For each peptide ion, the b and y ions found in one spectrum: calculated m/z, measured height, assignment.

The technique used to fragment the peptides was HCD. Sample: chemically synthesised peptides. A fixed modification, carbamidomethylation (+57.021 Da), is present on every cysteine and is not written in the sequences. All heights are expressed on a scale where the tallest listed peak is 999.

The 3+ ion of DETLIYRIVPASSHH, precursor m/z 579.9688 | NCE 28
'156.077','150' "y1"
'245.077','310' "b2"
'293.136','30' "y2"
'318.148','360' "y6²⁺"
'346.124','170' "b3"
'367.683','20' "y7²⁺"
'380.168','20' "y3"
'446.232','290' "b7²⁺"
'459.209','70' "b4"
'467.200','60' "y4"
'502.275','30' "y9²⁺"
'502.774','70' "b8²⁺"
'538.237','50' "y5"
'552.308','20' "b9²⁺"
'572.293','30' "b5"
'583.807','220' "y10²⁺"
'635.290','999' "y6"
'640.349','360' "y11²⁺"
'696.891','240' "y12²⁺"
'734.358','30' "y7"
'747.415','440' "y13²⁺"
'847.442','10' "y8"
'891.457','80' "b7"
'1004.541','200' "b8"
'1103.609','90' "b9"

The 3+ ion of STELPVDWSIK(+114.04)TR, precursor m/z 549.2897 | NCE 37
'175.119','150' "y1"
'189.087','240' "b2"
'276.167','200' "y2"
'316.198','50' "y4²⁺"
'318.130','240' "b3"
'431.214','50' "b4"
'452.754','20' "y6²⁺"
'510.267','10' "y7²⁺"
'518.305','579' "y3"
'528.266','20' "b5"
'608.328','190' "y9²⁺"
'627.335','20' "b6"
'631.389','500' "y4"
'664.870','20' "y10²⁺"
'718.421','999' "y5"
'904.500','619' "y6"
'1019.527','969' "y7"
'1118.595','290' "y8"
'1128.557','30' "b10"
'1215.648','170' "y9"

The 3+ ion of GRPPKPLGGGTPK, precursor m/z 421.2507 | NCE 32
'147.113','110' "y1"
'214.130','460' "b2"
'244.166','659' "y2"
'268.669','60' "b5²⁺"
'311.183','480' "b3"
'317.195','300' "b6²⁺"
'345.213','30' "y3"
'363.711','340' "y8²⁺"
'373.737','140' "b7²⁺"
'402.248','30' "b8²⁺"
'408.235','30' "b4"
'430.759','30' "b9²⁺"
'459.256','120' "y5"
'509.793','150' "b11²⁺"
'516.278','819' "y6"
'524.811','70' "y11²⁺"
'536.330','999' "b5"
'558.320','20' "b12²⁺"
'629.362','430' "y7"
'726.414','320' "y8"
'746.467','10' "b7"
'1018.579','10' "b11"